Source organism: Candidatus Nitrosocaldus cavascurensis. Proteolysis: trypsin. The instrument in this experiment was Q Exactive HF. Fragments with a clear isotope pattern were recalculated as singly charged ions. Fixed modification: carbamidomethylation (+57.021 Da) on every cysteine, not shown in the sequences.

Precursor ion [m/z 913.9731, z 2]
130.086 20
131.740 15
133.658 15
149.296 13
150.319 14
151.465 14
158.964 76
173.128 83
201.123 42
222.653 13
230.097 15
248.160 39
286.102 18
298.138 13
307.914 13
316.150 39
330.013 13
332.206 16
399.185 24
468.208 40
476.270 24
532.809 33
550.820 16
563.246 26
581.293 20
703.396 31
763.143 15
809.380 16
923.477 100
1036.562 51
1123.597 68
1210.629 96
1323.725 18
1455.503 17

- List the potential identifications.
  SIDSTLSSLGYNIDITK (confidence 99%)

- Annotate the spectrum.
  - 923.477: y8
- 1210.629: y11
- 173.128: a2
- 1123.597: y10
- 1036.562: y9
- 201.123: b2
- 248.160: y2
- 316.150: b3
- 703.396: y6
- 476.270: y4
- 130.086: y1-NH3
- 1323.725: y12
- 298.138: b3-H2O

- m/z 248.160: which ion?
  m/z 248.160 is due to y2, that is, the last 2 residues (TK), charge 1+.